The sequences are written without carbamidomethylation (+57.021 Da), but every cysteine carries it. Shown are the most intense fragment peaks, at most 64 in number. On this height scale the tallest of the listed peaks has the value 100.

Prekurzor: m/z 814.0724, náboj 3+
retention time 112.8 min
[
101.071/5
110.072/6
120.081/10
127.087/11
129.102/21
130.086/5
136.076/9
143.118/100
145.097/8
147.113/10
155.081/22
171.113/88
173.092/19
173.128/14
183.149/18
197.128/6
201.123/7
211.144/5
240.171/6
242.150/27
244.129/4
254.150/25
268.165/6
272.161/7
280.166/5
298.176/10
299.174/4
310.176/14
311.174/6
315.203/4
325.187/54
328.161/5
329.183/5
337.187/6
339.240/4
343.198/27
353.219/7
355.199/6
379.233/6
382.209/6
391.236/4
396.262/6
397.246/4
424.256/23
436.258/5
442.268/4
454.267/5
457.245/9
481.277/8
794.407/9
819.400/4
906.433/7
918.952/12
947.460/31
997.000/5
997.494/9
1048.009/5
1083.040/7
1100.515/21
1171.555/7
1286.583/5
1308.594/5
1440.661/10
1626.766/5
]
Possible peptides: none found

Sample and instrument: Species of origin: Homo sapiens. The sample: material: skin stratum corneum (tape strip); clinical group: normal skin. Cleavage enzyme: trypsin. Mass spectrometer: Q Exactive. Fragmentation method: HCD.